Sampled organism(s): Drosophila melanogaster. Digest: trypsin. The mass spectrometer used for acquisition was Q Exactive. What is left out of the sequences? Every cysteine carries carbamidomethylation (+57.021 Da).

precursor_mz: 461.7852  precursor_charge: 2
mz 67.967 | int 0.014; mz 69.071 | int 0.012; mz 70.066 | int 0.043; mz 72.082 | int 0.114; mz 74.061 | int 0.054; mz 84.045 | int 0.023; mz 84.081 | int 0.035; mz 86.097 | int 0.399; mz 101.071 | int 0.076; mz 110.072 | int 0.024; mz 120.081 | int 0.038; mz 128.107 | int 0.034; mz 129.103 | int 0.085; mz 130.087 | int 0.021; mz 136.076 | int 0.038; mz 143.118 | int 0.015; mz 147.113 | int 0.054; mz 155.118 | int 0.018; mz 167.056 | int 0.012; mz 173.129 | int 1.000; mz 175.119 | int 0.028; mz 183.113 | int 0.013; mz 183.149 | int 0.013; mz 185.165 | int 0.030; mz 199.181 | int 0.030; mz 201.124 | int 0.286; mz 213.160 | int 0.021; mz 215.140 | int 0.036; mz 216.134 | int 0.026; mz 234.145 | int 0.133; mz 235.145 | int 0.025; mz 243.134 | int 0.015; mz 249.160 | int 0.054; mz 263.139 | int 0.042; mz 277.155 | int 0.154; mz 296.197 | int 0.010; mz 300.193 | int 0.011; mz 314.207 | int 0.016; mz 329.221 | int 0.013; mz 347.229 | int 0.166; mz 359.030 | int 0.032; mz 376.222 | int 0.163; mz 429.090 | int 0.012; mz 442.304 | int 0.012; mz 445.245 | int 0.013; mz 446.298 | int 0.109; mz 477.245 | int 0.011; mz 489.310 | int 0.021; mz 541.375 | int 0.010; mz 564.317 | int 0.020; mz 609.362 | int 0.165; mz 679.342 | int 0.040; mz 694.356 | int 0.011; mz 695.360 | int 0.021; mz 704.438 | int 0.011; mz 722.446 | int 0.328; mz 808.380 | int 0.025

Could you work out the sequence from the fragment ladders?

Precursor neutral mass is 921.556 Da (m/z 461.7852, charge state 2+).

With water plus a proton (19.018) as the starting point, the y ladder from the C-terminus reads:
y1 147.113: +128.095 = K
y2 234.145: +87.032 = S
y3 347.229: +113.084 = L/I
y4 446.298: +99.069 = V
y5 609.362: +163.064 = Y
y6 722.446: +113.084 = L/I
Gap between the last y ion and the whole peptide (MH+): 200.12 = maybe L/I + S, or T + V; order not shown

From a start of one proton (1.007), the b ions read from the N-terminal end:
b2 201.124: +200.117 = maybe L/I + S, or T + V; order not shown
b3 314.207: +113.083 = L/I

These steps get as far as <200.117>LYVLSK, leaving the gaps open. Mass does not tell L from I, so L stands for either.

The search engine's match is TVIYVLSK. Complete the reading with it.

200.117 Da is TV, whose residues add up to 200.116.
Calculated mass 921.554 Da; observed 921.556 Da.

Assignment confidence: 0.99
Assigned peaks: 72.082 imm. V, 74.061 a1, 84.081 imm. K-NH3, 86.097 imm. L/I, 129.103 y1-H2O, 130.087 y1-NH3, 136.076 imm. Y, 147.113 y1, 173.129 a2, 183.113 b2-H2O, 185.165 internal VI-CO, 201.124 b2, 213.160 internal VI, 215.140 y4-NH3^2, 216.134 y2-H2O, 234.145 y2, 235.145 internal YV-CO, 249.160 internal IY-CO, 263.139 internal YV, 277.155 internal IY, 296.197 b3-H2O, 300.193 internal VLS, 314.207 b3, 329.221 y3-H2O, 347.229 y3, 376.222 internal VIY, 446.298 y4, 489.310 internal IYVL, 609.362 y5, 704.438 y6-H2O, 722.446 y6